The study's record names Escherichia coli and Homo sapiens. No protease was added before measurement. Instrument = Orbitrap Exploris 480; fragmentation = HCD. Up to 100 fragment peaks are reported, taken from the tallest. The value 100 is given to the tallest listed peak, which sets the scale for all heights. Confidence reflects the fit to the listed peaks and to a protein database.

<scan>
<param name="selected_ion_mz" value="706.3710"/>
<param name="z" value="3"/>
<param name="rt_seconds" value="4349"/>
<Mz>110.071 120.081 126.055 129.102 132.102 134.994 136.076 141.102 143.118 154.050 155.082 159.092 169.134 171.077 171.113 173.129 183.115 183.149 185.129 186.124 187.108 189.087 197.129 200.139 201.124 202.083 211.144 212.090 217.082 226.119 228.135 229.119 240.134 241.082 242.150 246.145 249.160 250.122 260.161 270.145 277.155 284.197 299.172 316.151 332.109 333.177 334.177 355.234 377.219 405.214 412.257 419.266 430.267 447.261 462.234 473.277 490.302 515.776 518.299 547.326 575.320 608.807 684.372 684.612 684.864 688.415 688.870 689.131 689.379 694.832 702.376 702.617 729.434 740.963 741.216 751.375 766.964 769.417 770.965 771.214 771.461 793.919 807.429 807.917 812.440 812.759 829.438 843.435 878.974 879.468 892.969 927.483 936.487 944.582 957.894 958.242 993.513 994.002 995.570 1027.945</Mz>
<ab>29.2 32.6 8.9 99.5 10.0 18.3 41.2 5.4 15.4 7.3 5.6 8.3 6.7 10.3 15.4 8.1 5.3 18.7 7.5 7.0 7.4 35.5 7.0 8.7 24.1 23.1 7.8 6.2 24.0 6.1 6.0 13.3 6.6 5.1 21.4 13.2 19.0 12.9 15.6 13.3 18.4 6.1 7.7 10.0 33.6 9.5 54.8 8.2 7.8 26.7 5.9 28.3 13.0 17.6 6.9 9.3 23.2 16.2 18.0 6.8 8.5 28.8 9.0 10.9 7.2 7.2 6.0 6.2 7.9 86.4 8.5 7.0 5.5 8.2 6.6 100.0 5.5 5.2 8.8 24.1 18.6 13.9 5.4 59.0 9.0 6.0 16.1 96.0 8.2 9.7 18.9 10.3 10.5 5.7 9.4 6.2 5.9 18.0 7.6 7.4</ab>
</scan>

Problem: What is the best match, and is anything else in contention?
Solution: RNFLREVDADGDLIAVSNL (confident)

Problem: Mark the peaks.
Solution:
  132.102 y1+
  246.145 y2+
  333.177 y3+
  515.776 b8++
  608.807 b10++
  694.832 b12++
  751.375 b13++
  807.917 b14++
  843.435 b15++
  892.969 b16++
  936.487 b17++
  993.513 b18++
  228.135 y2-H2O+
  229.119 y2-NH3+
  316.151 y3-NH3+
  927.483 b17-H2O++
  284.197 int IAV
  120.081 F immonium

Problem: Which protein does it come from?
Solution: Gasdermin-E (GSDME, O60443, Homo sapiens), residues 7 to 25.

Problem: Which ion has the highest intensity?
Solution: The ion observed at m/z 751.375 is b13++. It represents the first 13 residues (RNFLREVDADGDL), charge 2+.

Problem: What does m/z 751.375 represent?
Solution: The ion observed at m/z 751.375 is b13++. It represents the first 13 residues (RNFLREVDADGDL), charge 2+.